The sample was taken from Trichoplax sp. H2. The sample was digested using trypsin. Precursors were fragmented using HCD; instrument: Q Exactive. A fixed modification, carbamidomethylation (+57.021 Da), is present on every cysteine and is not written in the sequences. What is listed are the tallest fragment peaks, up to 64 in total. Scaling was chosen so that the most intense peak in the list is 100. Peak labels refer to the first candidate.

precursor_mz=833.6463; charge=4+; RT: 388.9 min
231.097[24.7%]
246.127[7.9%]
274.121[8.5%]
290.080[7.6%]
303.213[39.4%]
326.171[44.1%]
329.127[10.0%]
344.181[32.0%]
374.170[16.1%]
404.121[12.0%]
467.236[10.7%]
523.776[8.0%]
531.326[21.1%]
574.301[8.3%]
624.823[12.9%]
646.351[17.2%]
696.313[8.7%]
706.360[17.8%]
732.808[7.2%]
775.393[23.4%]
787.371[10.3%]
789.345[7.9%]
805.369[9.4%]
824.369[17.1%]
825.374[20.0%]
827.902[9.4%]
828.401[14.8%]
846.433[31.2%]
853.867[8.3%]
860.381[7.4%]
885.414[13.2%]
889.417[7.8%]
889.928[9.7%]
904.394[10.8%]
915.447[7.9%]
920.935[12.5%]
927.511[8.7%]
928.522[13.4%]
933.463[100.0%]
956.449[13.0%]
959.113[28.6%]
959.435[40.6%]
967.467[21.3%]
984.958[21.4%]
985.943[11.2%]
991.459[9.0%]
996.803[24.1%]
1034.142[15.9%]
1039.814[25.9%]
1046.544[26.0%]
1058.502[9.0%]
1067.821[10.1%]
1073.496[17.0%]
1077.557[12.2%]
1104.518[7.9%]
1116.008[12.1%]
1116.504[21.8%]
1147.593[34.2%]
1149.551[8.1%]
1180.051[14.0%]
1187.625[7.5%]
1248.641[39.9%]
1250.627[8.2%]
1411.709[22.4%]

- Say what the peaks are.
  933.463 is y(8), 326.171 is b(3)-H2O, 1248.641 is y(11), 303.213 is y(2), 1147.593 is y(10), 344.181 is b(3), 846.433 is y(7), 959.113 is y(25)+++, 1046.544 is y(9), 1039.814 is y(27)+++, 231.097 is internal-TE, 996.803 is y(26)+++, 775.393 is y(6), 1411.709 is y(12), 1116.504 is y(20)++ isotope, 984.958 is y(18)++, 531.326 is y(4), 706.360 is y(12)++, 646.351 is y(5), 1073.496 is y(28)+++, 828.401 is y(14)++ isotope, 1180.051 is y(21)++, 885.414 is y(15)++, 956.449 is y(17)++, 624.823 is y(11)++, 920.935 is y(16)++, 1116.008 is y(20)++, 404.121 is internal-CEN, 467.236 is y(8)++, 827.902 is y(14)++, 805.369 is y(28)++++, 1058.502 is y(19)++, 274.121 is internal-IC, 574.301 is y(10)++, 523.776 is y(9)++, 246.127 is internal-IC-CO, 915.447 is y(8)-H2O, 290.080 is internal-CE, 860.381 is b(7)

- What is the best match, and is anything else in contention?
  ITEICENLKDFGAADNEYTTISAEDIDRK
Confidence in the match: 99%
Close rivals: none